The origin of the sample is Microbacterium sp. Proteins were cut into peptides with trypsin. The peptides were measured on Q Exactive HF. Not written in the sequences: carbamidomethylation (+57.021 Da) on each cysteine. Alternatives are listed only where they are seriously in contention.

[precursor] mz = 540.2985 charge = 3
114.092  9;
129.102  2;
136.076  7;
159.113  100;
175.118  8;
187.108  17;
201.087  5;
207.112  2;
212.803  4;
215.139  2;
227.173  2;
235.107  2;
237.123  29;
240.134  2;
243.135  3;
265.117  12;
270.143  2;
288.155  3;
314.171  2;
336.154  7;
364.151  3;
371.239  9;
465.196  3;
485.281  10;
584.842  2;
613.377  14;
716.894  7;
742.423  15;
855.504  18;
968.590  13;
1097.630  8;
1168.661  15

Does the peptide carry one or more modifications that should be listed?
No.

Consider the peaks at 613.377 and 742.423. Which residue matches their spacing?
The residue matching the gap of 129.046 is glutamate (E), residue mass 129.043.

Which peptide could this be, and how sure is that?
SVTYAELLEKNPVR (prob. 99%)

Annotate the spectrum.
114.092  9 unknown;
129.102  2 unknown;
136.076  7 imm(Y);
159.113  100 a2;
175.118  8 y1;
187.108  17 b2;
201.087  5 internal AE;
207.112  2 internal YA-CO;
212.803  4 unknown;
215.139  2 internal EL-CO;
227.173  2 unknown;
235.107  2 internal YA;
237.123  29 internal TY-CO;
240.134  2 unknown;
243.135  3 internal EL;
265.117  12 internal TY;
270.143  2 b3-H2O;
288.155  3 b3;
314.171  2 internal AEL;
336.154  7 internal TYA;
364.151  3 internal YAE;
371.239  9 y3;
465.196  3 internal TYAE;
485.281  10 y4;
584.842  2 y10++;
613.377  14 y5;
716.894  7 y12++;
742.423  15 y6;
855.504  18 y7;
968.590  13 y8;
1097.630  8 y9;
1168.661  15 y10

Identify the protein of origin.
50S ribosomal protein L13 (rplM, A0ACD4B998, Microbacterium maritypicum), residues 87 to 100.

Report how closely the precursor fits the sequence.
Error in ppm: +0.6 (calculated m/z 540.2982).

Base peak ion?
m/z 159.113 is labelled a2, which refers to the first 2 residues (SV), charge 1+, minus CO.